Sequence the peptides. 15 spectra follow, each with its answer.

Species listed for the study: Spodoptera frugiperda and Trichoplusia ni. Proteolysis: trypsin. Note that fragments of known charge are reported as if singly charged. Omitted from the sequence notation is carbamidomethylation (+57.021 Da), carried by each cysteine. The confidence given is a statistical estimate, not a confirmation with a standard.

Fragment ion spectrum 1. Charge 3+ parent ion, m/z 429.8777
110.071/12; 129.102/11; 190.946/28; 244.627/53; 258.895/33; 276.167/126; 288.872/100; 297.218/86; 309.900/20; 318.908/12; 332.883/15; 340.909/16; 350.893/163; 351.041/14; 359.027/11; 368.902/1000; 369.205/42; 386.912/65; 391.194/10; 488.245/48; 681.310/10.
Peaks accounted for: y2+ at 276.167, y4++ at 244.627, y4+ at 488.245, y3+ at 391.194, b7-H2O+ at 681.310
Candidates, best first:
1. KPAEGESTPDTR | 90%
PTMs: none
Cleavages seen: 3 of 11

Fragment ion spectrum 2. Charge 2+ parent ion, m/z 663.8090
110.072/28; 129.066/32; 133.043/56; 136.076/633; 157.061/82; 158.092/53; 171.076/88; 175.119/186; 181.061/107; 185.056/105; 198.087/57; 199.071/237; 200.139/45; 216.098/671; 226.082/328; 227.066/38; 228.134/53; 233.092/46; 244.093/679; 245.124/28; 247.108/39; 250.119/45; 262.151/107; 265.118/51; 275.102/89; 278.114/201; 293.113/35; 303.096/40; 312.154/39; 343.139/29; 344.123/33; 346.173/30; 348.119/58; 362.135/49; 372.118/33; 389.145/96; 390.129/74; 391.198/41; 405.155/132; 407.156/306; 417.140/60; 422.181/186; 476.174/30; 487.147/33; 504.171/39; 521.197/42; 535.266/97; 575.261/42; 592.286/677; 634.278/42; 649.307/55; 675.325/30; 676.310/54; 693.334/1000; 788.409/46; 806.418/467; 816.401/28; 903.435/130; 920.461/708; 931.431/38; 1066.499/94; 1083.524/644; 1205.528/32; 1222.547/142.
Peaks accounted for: y6+ at 693.334, y8+ at 920.461, b2+ at 244.093, y5+ at 592.286, a2+ at 216.098, y9+ at 1083.524, immonium Y at 136.076, y7+ at 806.418, b2-H2O+ at 226.082, b3+ at 407.156, YN internal at 278.114, y1+ at 175.119, y3+ at 422.181, y3-NH3+ at 405.155, y8-NH3+ at 903.435, y2+ at 262.151, y4+ at 535.266, b3-H2O+ at 389.145, y9-NH3+ at 1066.499, EY-H2O internal at 275.102, b3-NH3+ at 390.129, immonium C(cam) at 133.043, y6-NH3+ at 676.310, y1-NH3+ at 158.092, NL internal at 228.134, EY-CO internal at 265.118, y7-H2O+ at 788.409, NL-CO internal at 200.139, YN-CO internal at 250.119, b4+ at 521.197, b5+ at 634.278, y5-NH3+ at 575.261, YNL internal at 391.198, b4-NH3+ at 504.171, b2-NH3+ at 227.066, EY internal at 293.113, y6-H2O+ at 675.325, y2-NH3+ at 245.124
Candidates, best first:
1. NEYNLTGLCSR | 99%
PTMs: only the fixed ones
Cleavages seen: 9 of 10

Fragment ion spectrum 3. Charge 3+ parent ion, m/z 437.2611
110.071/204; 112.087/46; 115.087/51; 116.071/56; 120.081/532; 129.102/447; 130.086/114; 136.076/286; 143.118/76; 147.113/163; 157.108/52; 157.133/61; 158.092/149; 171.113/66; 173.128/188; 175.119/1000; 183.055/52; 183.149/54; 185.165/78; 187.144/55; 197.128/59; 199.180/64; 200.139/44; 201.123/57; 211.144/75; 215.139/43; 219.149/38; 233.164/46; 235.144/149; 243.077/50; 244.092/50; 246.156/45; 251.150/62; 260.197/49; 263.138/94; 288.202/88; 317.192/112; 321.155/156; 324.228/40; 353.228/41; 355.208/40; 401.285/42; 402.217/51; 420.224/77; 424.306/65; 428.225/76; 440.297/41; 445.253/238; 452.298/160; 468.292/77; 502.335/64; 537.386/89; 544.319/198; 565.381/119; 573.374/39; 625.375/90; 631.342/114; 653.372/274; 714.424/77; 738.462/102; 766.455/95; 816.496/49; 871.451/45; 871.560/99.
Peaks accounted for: y1+ at 175.119, b6+ at 653.372, y4+ at 445.253, y5+ at 544.319, y1-NH3+ at 158.092, y3+ at 317.192, a7+ at 738.462, b7+ at 766.455, a6+ at 625.375, y7+ at 714.424, b4+ at 468.292, y4-NH3+ at 428.225, y1-H2O+ at 157.108, immonium R-NH3 at 112.087, y2+ at 246.156, a4+ at 440.297, b3+ at 355.208
Candidates, best first:
1. RPTLQGLVQAAR | 99%
PTMs: none
Cleavages seen: 9 of 11

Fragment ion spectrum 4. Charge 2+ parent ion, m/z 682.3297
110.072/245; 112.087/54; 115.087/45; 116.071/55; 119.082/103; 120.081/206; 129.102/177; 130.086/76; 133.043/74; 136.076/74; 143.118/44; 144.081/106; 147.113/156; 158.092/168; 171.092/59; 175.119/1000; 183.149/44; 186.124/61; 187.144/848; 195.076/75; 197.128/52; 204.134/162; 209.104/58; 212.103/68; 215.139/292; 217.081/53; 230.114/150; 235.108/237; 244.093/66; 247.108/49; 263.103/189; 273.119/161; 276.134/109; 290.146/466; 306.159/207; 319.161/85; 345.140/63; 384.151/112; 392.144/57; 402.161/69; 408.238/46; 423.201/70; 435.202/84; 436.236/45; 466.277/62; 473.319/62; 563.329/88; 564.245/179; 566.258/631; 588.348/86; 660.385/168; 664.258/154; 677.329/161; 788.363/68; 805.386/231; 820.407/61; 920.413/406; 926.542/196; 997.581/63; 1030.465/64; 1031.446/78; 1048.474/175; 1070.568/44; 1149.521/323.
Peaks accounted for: y1+ at 175.119, a2+ at 187.144, y9-H2O++ at 566.258, y7+ at 920.413, y9+ at 1149.521, b2+ at 215.139, y6+ at 805.386, y2+ at 306.159, y4+ at 564.245, y8+ at 1048.474, y1-NH3+ at 158.092, y5+ at 677.329, TQ internal at 230.114, y3+ at 435.202, y8-NH3+ at 1031.446, y6-NH3+ at 788.363, TQ-H2O internal at 212.103, QD internal at 244.093, y8-H2O+ at 1030.465, TQD internal at 345.140, immonium R-NH3 at 112.087, b2-H2O+ at 197.128
Candidates, best first:
1. TLTQDQIEEMR | 99%
PTMs: none
Cleavages seen: 9 of 10

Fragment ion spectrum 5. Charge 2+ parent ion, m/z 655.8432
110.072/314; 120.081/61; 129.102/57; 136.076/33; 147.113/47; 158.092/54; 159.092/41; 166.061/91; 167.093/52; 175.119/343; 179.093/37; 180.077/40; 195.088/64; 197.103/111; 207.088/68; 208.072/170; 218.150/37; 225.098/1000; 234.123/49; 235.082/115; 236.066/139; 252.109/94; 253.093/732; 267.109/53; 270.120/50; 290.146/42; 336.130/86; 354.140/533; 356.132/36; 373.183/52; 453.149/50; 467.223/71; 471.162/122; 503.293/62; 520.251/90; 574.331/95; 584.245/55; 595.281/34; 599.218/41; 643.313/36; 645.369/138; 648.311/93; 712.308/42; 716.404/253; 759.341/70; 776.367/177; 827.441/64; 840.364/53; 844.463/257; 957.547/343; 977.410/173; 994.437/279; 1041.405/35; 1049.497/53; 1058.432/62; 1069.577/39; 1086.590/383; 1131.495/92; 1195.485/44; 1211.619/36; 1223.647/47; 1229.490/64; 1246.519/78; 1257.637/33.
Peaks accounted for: b2+ at 225.098, b3+ at 354.140, y11+ at 1086.590, y1+ at 175.119, y10+ at 957.547, immonium H at 110.072, y9+ at 844.463, y8+ at 716.404, y7+ at 645.369, a2+ at 197.103, y6+ at 574.331, b6-H2O+ at 648.311, b3-H2O+ at 336.130, b4+ at 467.223, b2-H2O+ at 207.088, y9-NH3+ at 827.441, y5+ at 503.293, y1-NH3+ at 158.092, HE internal at 267.109, y12+ at 1223.647, b5+ at 595.281
Candidates, best first:
1. SHELQAAAGTLGR | 99%
PTMs: none
Cleavages seen: 9 of 12

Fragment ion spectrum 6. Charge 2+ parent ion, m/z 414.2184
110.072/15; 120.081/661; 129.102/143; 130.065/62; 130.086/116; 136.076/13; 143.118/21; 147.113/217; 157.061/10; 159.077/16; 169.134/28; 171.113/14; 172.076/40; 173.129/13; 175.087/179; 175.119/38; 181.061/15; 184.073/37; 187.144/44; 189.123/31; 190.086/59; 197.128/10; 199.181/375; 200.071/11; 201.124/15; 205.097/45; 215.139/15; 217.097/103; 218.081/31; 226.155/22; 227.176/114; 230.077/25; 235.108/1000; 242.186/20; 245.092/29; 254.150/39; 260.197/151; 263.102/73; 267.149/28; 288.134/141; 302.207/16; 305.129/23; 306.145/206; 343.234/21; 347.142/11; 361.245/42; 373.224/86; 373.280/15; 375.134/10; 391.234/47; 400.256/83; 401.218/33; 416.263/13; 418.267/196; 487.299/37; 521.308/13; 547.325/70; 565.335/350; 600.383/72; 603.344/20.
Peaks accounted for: a2+ at 235.108, immonium F at 120.081, y5+ at 565.335, y1+ at 147.113, FGT internal at 306.145, y4+ at 418.267, y2+ at 260.197, y1-H2O+ at 129.102, FGT-H2O internal at 288.134, y1-NH3+ at 130.086, y4-H2O+ at 400.256, b2+ at 263.102, y5-H2O+ at 547.325, FG internal at 205.097, TI-CO internal at 187.144, y3+ at 361.245, b2-H2O+ at 245.092, y3-H2O+ at 343.234, y2-H2O+ at 242.186, GT internal at 159.077, y4-NH3++ at 201.124, TI internal at 215.139, TI-H2O internal at 197.128
Candidates, best first:
1. DFFGTIK | 98%
PTMs: none
Cleavages seen: 5 of 6

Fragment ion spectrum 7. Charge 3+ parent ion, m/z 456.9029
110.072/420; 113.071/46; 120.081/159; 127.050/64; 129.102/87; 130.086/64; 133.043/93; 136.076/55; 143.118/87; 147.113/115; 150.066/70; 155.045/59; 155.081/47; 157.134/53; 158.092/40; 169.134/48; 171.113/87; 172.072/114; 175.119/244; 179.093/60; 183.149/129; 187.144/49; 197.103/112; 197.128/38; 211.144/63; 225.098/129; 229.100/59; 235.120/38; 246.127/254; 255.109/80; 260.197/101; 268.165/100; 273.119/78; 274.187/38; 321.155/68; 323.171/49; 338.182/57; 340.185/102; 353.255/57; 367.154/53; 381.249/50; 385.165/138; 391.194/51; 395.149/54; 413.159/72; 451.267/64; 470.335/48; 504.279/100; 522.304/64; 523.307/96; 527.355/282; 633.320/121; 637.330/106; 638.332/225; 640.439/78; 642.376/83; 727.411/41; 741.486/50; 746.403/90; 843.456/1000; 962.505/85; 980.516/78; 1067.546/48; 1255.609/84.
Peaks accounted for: y7+ at 843.456, immonium H at 110.072, y1+ at 175.119, y5+ at 633.320, PIE internal at 340.185, y4+ at 504.279, y6+ at 746.403, a2+ at 143.118, b2+ at 171.113, y8-H2O+ at 962.505, y11+ at 1255.609, y8+ at 980.516, GMSH internal at 413.159, y3+ at 391.194, y9+ at 1067.546, y1-NH3+ at 158.092
Candidates, best first:
1. LGMSHPIEISER | 99%
PTMs: none
Cleavages seen: 10 of 11
Source protein: Proteasome maturation protein (LOC118263428, A0A2H1X3E3)

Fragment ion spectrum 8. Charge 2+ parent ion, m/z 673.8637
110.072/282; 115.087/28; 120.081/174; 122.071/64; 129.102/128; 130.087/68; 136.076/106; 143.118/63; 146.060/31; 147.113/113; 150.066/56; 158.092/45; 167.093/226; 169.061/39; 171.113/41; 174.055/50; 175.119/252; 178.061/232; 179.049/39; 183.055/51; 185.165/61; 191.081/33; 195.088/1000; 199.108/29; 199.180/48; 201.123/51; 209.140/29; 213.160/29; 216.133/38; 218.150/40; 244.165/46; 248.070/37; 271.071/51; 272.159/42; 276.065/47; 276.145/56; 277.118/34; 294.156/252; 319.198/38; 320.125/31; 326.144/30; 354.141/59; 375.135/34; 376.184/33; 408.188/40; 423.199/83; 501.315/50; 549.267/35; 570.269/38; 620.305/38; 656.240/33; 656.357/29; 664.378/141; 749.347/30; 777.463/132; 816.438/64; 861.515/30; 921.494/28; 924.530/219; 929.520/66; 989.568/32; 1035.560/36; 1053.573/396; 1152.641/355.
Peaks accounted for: b2+ at 195.088, y9+ at 1053.573, y10+ at 1152.641, immonium H at 110.072, b3+ at 294.156, y1+ at 175.119, a2+ at 167.093, y8+ at 924.530, immonium F at 120.081, y6+ at 664.378, y7+ at 777.463, immonium Y at 136.076, b4+ at 423.199, b3-H2O+ at 276.145, y5+ at 501.315, y1-NH3+ at 158.092, b5+ at 570.269, y9-H2O+ at 1035.560, EF internal at 277.118, VEF internal at 376.184
Candidates, best first:
1. GHVEFIYAALAR | 99%
PTMs: none
Cleavages seen: 7 of 11

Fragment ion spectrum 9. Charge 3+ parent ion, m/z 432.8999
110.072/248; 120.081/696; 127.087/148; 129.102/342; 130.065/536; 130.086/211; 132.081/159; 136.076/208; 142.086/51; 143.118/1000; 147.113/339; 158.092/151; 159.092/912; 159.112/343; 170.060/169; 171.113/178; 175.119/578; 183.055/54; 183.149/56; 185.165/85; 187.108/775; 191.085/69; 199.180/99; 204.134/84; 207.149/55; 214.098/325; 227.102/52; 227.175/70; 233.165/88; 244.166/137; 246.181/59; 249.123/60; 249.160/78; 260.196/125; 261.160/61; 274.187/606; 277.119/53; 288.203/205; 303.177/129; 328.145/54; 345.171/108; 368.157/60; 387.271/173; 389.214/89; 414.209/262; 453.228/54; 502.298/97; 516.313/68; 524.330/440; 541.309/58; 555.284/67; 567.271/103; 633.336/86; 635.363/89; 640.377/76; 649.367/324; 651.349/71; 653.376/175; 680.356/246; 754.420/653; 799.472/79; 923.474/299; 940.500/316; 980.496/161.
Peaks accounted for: a2+ at 143.118, immonium W at 159.092, y6+ at 754.420, y1+ at 175.119, y4+ at 524.330, y7+ at 940.500, y7-NH3+ at 923.474, immonium H at 110.072, y2+ at 288.203, b2+ at 171.113, y5+ at 653.376, y3+ at 387.271, y1-NH3+ at 158.092, y5-H2O+ at 635.363, y8-NH3++ at 555.284, TEH internal at 368.157
Candidates, best first:
1. AVWWTEHVLR | 99%
PTMs: none
Cleavages seen: 8 of 9

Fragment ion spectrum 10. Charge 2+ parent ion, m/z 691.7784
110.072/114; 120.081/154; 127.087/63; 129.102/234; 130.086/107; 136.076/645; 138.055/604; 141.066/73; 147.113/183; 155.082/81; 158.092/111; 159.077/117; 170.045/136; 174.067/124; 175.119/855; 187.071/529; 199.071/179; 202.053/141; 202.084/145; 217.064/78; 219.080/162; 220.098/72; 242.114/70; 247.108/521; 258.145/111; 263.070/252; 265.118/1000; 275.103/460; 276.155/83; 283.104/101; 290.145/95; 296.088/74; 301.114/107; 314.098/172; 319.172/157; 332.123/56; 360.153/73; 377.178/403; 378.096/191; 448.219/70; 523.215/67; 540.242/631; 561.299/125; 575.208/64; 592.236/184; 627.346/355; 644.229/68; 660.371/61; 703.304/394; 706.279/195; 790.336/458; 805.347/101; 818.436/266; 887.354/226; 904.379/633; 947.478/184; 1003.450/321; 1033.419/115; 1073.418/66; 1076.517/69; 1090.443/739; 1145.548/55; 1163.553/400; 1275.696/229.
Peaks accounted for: a2+ at 265.118, y1+ at 175.119, y9+ at 1090.443, immonium Y at 136.076, y7+ at 904.379, y4+ at 540.242, GE internal at 187.071, b2-H2O+ at 275.103, y6+ at 790.336, y3+ at 377.178, y5+ at 703.304, y7-NH3+ at 887.354, NS internal at 202.084, GE-CO internal at 159.077, y8+ at 1033.419, y1-NH3+ at 158.092, GEN internal at 301.114, GEN-H2O internal at 283.104, y2+ at 290.145, y3-NH3+ at 360.153, y4-NH3+ at 523.215, y9-NH3+ at 1073.418, b5-H2O+ at 575.208, b3-H2O+ at 332.123
Candidates, best first:
1. EYGENSYYSDR | 99%
PTMs: none
Cleavages seen: 9 of 10

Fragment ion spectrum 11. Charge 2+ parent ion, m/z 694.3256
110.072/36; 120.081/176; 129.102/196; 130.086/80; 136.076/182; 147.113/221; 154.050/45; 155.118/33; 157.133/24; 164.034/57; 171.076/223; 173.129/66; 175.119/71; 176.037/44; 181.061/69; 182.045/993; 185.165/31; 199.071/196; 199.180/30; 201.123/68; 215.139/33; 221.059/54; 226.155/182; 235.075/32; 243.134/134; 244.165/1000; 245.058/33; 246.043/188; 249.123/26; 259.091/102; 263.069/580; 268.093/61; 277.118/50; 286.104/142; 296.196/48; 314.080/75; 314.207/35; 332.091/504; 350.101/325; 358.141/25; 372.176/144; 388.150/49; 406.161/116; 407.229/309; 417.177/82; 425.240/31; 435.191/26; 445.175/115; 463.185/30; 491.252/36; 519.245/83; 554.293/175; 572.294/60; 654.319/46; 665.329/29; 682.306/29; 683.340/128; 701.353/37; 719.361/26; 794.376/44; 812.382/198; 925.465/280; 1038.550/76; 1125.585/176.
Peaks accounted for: y2+ at 244.165, b2+ at 263.069, b3-H2O+ at 332.091, b3+ at 350.101, y3+ at 407.229, y7+ at 925.465, y1+ at 147.113, y6+ at 812.382, y1-H2O+ at 129.102, b2-CH4SO+ at 199.071, immonium Y at 136.076, y2-H2O+ at 226.155, immonium F at 120.081, y9+ at 1125.585, y4+ at 554.293, LEE internal at 372.176, b3-CH4SO+ at 286.104, LE internal at 243.134, y5+ at 683.340, EEF internal at 406.161, b4-H2O+ at 445.175, EE internal at 259.091, LEEF internal at 519.245, y1-NH3+ at 130.086, y8+ at 1038.550, SL internal at 201.123, SL-CO internal at 173.129, EF internal at 277.118, EEF-H2O internal at 388.150, SLL-H2O internal at 296.196, y6-H2O+ at 794.376, SLL internal at 314.207, b2-H2O+ at 245.058, LE-CO internal at 215.139, a2+ at 235.075, b4+ at 463.185, y5-H2O+ at 665.329, EF-CO internal at 249.123, a4+ at 435.191
Candidates, best first:
1. DM[+15.9949]SLLEEFYPK | 99%
PTMs: oxidation on M2
Cleavages seen: 9 of 10

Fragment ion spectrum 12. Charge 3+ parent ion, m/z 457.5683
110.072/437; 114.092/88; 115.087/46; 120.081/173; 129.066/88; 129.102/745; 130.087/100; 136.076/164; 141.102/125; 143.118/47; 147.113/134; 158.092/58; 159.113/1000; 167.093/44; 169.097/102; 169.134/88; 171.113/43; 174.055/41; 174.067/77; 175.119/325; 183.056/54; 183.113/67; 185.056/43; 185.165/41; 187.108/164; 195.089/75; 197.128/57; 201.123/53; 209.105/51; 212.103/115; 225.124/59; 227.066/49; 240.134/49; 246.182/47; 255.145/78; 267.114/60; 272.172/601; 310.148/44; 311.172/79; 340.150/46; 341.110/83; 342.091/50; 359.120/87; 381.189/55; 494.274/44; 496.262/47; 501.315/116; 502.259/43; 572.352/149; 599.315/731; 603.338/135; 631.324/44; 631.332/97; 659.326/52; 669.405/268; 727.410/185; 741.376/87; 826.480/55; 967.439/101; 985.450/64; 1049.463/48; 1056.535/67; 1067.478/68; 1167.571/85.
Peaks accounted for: a2+ at 159.113, y5+ at 599.315, y2+ at 272.172, y1+ at 175.119, y6+ at 727.410, b2+ at 187.108, b2-H2O+ at 169.097, QDD internal at 359.120, y10-NH3+ at 1167.571, y2-NH3+ at 255.145, y9+ at 1056.535, y1-NH3+ at 158.092, y7+ at 826.480, y4+ at 502.259
Candidates, best first:
1. SVQDDVKPTEPR | 99%
PTMs: none
Cleavages seen: 8 of 11

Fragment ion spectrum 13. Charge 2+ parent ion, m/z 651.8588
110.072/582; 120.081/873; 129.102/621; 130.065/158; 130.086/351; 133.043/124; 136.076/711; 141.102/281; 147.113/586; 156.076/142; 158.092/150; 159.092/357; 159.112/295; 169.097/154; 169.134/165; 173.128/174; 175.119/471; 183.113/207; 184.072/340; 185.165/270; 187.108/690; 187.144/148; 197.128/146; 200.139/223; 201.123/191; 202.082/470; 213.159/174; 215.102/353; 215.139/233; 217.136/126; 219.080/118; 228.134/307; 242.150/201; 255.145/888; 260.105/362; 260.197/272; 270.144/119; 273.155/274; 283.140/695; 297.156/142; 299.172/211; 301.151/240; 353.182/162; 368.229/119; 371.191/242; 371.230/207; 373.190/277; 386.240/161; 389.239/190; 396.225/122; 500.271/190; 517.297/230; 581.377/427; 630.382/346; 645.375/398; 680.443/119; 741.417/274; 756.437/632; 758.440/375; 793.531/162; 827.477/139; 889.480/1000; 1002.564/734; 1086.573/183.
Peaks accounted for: y7+ at 889.480, y8+ at 1002.564, b4-H2O+ at 283.140, y1-H2O+ at 129.102, y1+ at 147.113, b3+ at 202.082, y6+ at 758.440, y1-NH3+ at 130.086, y5+ at 630.382, b3-H2O+ at 184.072, LMQ internal at 373.190, a4+ at 273.155, y6-NH3+ at 741.417, y2+ at 260.197, LQE internal at 371.191, b4+ at 301.151, y4+ at 517.297, y3-H2O+ at 371.230, y3+ at 389.239, y4-NH3+ at 500.271, LQE-H2O internal at 353.182, b5-H2O+ at 396.225
Candidates, best first:
1. GGSVLMQLQELK | 99%
PTMs: none
Cleavages seen: 9 of 11
Source protein: Structural maintenance of chromosomes protein (LOC118275639, A0A9R0DDT6)

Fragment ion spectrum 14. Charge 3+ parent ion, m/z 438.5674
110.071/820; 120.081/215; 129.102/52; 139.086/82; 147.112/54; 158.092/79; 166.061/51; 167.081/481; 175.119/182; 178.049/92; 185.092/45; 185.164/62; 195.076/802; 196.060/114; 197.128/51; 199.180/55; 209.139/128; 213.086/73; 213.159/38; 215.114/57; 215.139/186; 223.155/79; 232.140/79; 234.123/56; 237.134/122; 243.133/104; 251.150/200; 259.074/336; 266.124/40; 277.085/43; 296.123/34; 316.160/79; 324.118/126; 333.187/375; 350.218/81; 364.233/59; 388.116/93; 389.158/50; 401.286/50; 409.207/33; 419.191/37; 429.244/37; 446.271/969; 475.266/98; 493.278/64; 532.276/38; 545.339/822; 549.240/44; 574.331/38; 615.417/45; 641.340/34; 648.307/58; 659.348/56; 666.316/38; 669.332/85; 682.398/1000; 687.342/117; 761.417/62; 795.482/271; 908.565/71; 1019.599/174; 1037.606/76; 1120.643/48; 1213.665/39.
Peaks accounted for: y6+ at 682.398, y4+ at 446.271, y5+ at 545.339, immonium H at 110.071, y3+ at 333.187, b2-H2O+ at 259.074, y7+ at 795.482, LH internal at 251.150, LT internal at 215.139, y1+ at 175.119, y9-H2O+ at 1019.599, HV-CO internal at 209.139, HV internal at 237.134, EL internal at 243.133, b3-H2O+ at 388.116, LHV internal at 350.218, y1-NH3+ at 158.092, LH-CO internal at 223.155, y3-NH3+ at 316.160, y2+ at 232.140, y9+ at 1037.606, b2-CH4SO+ at 213.086, y8+ at 908.565, ELLH internal at 493.278, VL-CO internal at 185.164, LLH internal at 364.233, y2-NH3+ at 215.114, LT-H2O internal at 197.128, y10-CH4SO+ at 1120.643, b2+ at 277.085, VL internal at 213.159, y4-NH3+ at 429.244
Candidates, best first:
1. EM[+15.9949]ELLHVLTGR | 99%
PTMs: oxidation on M2
Cleavages seen: 9 of 10

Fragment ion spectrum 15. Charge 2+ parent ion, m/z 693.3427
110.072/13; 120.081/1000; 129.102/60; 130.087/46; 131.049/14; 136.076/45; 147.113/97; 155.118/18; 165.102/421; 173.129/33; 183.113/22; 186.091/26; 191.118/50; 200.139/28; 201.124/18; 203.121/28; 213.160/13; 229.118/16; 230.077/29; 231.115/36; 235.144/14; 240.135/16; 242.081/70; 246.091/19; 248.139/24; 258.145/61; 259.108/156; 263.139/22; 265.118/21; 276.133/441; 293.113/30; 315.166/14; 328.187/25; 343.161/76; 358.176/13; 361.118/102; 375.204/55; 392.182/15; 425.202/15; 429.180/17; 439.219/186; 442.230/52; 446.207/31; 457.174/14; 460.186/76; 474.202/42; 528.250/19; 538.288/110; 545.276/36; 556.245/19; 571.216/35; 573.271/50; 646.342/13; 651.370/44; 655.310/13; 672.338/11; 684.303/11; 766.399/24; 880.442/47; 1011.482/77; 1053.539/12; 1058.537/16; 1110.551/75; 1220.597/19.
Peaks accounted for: immonium F at 120.081, b2+ at 276.133, y3+ at 439.219, b2-NH3+ at 259.108, y4+ at 538.288, MND internal at 361.118, y1+ at 147.113, y8+ at 1011.482, NDI internal at 343.161, VMND internal at 460.186, y2-H2O+ at 258.145, y1-H2O+ at 129.102, b3+ at 375.204, NDIV internal at 442.230, y7+ at 880.442, y1-NH3+ at 130.087, immonium Y at 136.076, y5+ at 651.370, MNDI internal at 474.202, VM internal at 231.115, YE internal at 293.113, ND internal at 230.077, VM-CO internal at 203.121, DIV internal at 328.187, y6+ at 766.399, a2+ at 248.139, VY internal at 263.139, YE-CO internal at 265.118, y10-H2O+ at 1220.597, MN internal at 246.091, DI-CO internal at 201.124, DI internal at 229.118, VYE internal at 392.182, VY-CO internal at 235.144, b3-NH3+ at 358.176, IV internal at 213.160
Candidates, best first:
1. FQVMNDIVYEK | 99%
PTMs: none
Cleavages seen: 8 of 10